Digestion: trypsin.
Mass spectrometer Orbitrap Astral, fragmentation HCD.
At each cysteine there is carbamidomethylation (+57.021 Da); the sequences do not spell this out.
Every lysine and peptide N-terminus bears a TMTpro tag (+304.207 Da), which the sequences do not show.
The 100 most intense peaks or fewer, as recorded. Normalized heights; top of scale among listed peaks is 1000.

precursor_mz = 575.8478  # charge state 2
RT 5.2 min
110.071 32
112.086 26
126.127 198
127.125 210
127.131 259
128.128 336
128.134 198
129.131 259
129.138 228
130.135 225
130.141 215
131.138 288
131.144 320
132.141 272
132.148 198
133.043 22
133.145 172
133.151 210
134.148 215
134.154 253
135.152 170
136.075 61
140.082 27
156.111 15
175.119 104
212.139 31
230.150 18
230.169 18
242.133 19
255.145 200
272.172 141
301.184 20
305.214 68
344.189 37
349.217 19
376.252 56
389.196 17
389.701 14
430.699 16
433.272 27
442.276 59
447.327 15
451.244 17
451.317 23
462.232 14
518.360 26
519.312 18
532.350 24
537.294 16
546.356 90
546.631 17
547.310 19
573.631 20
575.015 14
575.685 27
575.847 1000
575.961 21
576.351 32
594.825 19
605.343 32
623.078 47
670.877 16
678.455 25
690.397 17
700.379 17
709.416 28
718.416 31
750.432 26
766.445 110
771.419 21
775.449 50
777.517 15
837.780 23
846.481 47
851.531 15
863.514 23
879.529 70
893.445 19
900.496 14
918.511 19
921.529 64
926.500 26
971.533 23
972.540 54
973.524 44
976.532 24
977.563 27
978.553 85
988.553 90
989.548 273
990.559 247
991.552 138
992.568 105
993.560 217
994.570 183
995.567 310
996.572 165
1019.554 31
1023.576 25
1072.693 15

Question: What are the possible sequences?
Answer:
- AGLYGLPR (99%)

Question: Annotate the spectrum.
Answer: 575.847 [precursor^2], 128.128 [tag reporter], 131.144 [tag reporter], 131.138 [tag reporter], 132.141 [tag reporter], 127.131 [tag reporter], 129.131 [tag reporter], 134.154 [tag reporter], 129.138 [tag reporter], 130.135 [tag reporter], 130.141 [tag reporter], 134.148 [tag reporter], 133.151 [tag reporter], 127.125 [tag reporter], 255.145 [y2-NH3], 128.134 [tag reporter], 126.127 [tag reporter], 132.148 [tag reporter], 133.145 [tag reporter], 135.152 [tag reporter], 272.172 [y2], 766.445 [b5], 175.119 [y1], 546.356 [b3], 879.529 [b6], 305.214 [cleaved tag], 136.075 [Y immonium], 442.276 [y4], 376.252 [b1], 775.449 [y7], 605.343 [y5], 576.351 [precursor^2 isotope], 718.416 [y6], 709.416 [b4], 433.272 [b2], 518.360 [a3], 112.086 [R-NH3 immonium], 851.531 [a6]

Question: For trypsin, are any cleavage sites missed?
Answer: No site was missed.